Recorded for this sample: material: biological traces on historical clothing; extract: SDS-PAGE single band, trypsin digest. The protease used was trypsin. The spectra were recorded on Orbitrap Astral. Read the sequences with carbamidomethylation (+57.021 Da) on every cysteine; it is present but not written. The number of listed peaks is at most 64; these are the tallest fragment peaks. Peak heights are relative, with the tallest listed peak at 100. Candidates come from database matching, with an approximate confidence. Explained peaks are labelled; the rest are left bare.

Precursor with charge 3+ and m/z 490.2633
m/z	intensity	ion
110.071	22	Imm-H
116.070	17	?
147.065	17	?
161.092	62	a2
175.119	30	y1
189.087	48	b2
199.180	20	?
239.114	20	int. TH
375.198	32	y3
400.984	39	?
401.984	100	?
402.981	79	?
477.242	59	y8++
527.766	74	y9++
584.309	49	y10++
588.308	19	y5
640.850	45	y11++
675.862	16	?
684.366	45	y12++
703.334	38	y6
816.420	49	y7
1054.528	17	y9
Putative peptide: TSLITHLDNVAER (99%)
Mods: none
Precursor mass error: -0.1 ppm
Matched intensity: 68%
Cleavages seen: 10 of 12
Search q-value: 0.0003
Order taken from the database: N9-V10, A11-E12